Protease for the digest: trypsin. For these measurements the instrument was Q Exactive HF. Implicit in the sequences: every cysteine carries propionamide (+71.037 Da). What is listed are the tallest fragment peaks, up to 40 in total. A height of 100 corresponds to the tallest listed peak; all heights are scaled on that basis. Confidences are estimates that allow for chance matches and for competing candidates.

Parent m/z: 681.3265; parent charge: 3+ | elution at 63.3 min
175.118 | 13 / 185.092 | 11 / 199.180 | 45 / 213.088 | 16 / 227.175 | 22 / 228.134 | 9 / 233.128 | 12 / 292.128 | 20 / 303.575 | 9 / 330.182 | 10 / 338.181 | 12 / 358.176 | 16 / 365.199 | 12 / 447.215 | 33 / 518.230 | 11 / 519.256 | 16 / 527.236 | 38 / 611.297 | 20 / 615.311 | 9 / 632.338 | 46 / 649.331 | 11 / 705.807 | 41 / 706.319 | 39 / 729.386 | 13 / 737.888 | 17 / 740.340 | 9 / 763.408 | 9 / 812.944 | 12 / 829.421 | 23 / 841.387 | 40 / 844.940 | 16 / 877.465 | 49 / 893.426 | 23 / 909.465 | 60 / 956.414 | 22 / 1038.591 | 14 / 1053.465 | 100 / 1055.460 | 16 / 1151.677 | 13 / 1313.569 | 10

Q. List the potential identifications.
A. YQLNLPPYPDTECVYR
Match probability: 0.99

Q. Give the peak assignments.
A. 175.118 = y1+ | 185.092 = internal PD-CO | 213.088 = internal PD | 228.134 = internal LN | 292.128 = b2+ | 338.181 = y2+ | 358.176 = internal PPY | 518.230 = y8-H2O++ | 519.256 = b4+ | 527.236 = y8++ | 611.297 = y4+ | 615.311 = b5-NH3+ | 632.338 = b5+ | 729.386 = b6+ | 740.340 = y5+ | 841.387 = y6+ | 956.414 = y7+ | 1053.465 = y8+ | 1313.569 = y10+
Apparently also in the isolation window: LLEVDNRVVLPM[Oxidation]EMTIR/3 at m/z 682.04, with 227.175 = b2+ | 649.331 = y5+ | 893.426 = y7+ | 1038.591 = b9+ | 1151.677 = b10+